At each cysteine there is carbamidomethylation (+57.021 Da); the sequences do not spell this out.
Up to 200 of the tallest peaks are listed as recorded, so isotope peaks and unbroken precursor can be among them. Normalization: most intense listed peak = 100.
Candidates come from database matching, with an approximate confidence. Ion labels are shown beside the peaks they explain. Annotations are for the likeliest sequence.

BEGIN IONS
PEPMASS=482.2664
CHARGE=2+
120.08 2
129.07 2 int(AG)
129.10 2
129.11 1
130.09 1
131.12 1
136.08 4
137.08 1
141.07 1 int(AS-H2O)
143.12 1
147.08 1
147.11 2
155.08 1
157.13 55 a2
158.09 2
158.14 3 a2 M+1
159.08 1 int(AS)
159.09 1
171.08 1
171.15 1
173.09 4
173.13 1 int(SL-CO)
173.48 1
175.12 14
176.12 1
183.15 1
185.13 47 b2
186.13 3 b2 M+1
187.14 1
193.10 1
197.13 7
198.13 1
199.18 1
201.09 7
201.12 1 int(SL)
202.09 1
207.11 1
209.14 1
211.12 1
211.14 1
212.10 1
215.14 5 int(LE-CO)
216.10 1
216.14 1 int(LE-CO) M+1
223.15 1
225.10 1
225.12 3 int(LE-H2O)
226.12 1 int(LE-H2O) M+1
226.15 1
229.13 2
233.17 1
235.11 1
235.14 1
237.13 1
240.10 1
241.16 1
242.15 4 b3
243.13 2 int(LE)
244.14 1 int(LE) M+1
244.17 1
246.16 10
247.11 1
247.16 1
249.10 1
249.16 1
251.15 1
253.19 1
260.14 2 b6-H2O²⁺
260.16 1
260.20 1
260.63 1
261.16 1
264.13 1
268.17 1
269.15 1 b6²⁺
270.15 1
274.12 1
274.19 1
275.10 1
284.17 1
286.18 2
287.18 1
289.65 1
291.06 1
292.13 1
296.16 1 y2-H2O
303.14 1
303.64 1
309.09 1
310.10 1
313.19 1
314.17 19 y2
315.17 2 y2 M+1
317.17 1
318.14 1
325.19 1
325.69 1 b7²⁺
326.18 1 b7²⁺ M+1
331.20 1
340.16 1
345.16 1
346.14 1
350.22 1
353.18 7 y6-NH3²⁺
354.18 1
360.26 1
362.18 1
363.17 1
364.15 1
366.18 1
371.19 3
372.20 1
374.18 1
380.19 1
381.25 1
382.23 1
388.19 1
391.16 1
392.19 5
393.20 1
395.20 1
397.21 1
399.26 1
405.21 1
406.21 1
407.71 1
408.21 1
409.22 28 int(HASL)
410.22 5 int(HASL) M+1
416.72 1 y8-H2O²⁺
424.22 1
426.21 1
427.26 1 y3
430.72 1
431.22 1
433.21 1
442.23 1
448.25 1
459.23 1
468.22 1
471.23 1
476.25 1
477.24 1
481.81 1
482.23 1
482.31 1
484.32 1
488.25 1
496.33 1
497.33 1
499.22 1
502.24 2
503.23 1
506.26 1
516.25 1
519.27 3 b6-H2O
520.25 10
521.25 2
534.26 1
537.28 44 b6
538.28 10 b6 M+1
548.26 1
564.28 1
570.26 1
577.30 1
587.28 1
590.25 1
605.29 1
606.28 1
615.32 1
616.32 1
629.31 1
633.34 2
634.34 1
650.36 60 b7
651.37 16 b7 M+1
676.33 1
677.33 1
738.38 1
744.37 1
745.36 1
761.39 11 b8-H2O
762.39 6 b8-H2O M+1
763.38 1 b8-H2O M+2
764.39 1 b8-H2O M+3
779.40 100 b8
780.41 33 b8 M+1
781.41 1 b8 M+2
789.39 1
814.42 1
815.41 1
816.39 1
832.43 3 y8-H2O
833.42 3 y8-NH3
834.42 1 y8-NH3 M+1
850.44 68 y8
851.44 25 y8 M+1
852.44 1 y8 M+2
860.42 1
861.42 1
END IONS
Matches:
#1 LAGHASLER[+10.0083], 0.70
Precursor neutral mass: 962.518 Da

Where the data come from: This one is from Homo sapiens. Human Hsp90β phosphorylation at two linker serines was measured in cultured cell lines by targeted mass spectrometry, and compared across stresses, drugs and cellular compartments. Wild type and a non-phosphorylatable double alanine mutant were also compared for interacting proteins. Acquired on Orbitrap Fusion.